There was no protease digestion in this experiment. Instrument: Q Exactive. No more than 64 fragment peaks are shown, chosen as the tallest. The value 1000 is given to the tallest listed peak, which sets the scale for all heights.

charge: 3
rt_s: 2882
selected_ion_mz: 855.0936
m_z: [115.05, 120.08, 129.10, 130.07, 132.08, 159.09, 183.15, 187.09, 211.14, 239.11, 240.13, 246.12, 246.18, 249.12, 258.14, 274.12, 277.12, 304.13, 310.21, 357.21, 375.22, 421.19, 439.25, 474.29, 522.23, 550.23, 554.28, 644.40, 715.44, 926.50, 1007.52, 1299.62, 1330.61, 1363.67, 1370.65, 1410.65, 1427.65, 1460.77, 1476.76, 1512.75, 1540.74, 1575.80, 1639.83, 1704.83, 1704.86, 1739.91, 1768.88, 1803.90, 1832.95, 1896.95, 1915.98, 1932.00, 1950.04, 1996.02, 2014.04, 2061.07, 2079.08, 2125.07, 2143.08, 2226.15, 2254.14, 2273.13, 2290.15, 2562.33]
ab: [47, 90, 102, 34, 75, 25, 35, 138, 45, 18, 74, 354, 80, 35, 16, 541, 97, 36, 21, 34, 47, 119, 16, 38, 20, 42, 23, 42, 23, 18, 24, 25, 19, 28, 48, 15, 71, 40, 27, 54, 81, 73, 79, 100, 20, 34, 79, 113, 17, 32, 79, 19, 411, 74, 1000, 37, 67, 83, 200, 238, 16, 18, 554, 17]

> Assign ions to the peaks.
y2 +KV (246.18), y3 +E (375.22), y4 +V (474.29), y6 +GL (644.40), y12 (1460.77), y13 +D (1575.80), y14 +E (1704.83), y15 +V (1803.90), y17 +PL (2014.04), y17++ (1007.52), y18 +E (2143.08), y19 +F (2290.15), b2 +SW (274.12), b3 +F (421.19), b4 +E (550.23), y3-H2O (357.21), y15-CH4SO (1739.91), y17-CH4SO (1950.04), y17-H2O (1996.02), y18-CH4SO (2079.08), y18-H2O (2125.07), y19-CH4SO (2226.15), y19-NH3 (2273.13), a2 (246.12), a4 (522.23), int PL-CO (183.15), int PL (211.14), int EK-H2O (240.13), int FE-CO (249.12), int EK (258.14), int FE (277.12), int PLV (310.21), int EPLV (439.25), int PLVED (554.28), imm(F) (120.08), imm(W) (159.09)

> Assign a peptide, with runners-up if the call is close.
SWFEPLVEDM(+15.99)QRQWAGLVEKV
Match probability: 0.98

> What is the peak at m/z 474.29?
The peak at m/z 474.29 is the ion y4, which here means the last 4 residues (VEKV), charge 1+.

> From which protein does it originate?
Apolipoprotein E (APOE, P02649), residues 281 to 301.

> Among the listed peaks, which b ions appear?
b2, b3 and b4.